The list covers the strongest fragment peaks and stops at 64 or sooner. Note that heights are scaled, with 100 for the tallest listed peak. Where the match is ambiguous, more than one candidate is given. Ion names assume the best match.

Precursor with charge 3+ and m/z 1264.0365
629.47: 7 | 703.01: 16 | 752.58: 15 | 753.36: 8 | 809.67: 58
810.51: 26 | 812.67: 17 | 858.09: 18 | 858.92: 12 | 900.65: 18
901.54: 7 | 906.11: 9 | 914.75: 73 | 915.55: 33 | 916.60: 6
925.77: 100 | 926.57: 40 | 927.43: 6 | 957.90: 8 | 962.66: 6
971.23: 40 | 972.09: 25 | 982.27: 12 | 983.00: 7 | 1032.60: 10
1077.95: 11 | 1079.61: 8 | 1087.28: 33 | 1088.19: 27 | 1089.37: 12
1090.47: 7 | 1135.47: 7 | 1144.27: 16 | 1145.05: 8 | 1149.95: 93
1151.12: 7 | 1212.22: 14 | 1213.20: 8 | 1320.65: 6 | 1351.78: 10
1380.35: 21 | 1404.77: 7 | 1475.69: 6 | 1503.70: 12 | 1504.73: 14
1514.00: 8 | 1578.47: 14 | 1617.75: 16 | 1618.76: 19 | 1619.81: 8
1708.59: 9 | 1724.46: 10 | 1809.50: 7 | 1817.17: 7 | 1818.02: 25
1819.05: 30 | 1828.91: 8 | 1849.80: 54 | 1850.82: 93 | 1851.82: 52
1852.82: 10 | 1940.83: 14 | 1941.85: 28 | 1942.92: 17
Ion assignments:
mz,ion
812.67,y9^2
1849.80,y11
925.77,y11^2
982.27,y12^2
1087.28,y14^2
1144.27,y15^2
1032.60,b5
629.47,b8^2
1404.77,b9
703.01,b9^2
1503.70,b10
752.58,b10^2
1617.75,b11
809.67,b11^2
858.09,b12^2
914.75,b13^2
971.23,b14^2
1475.69,a10
1618.76,b11 isotope
Likeliest peptide: [TMT6plex]-DSENK[TMT6plex]GPAFVNPLIPENK[TMT6plex]EEEELFK[TMT6plex]
Assignment confidence: 90%
PTMs: a TMT 6/10/11-plex tag on the N-terminus, a TMT 6/10/11-plex tag on K5, a TMT 6/10/11-plex tag on K18 and a TMT 6/10/11-plex tag on K25; Elemental formula: C160[13C]16H277N35[15N]4O52; Calculated monoisotopic mass: 3789.0648 Da; Matched intensity: 40%; Cleavages seen: 9 of 24; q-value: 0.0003; Source protein: Acyl-coenzyme A thioesterase 9, mitochondrial (Acot9, Q9R0X4); Residues: 207-231; Protein's organism: Mus musculus; Precursor neutral mass: 3789.088 Da

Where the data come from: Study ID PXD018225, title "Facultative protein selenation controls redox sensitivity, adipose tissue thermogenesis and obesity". The sample was sourced from Mus musculus. Digested with trypsin. The spectra come from LTQ Orbitrap Velos, and fragmentation was by CID. Fragments were measured at unit resolution, so match them within 0.5 m/z.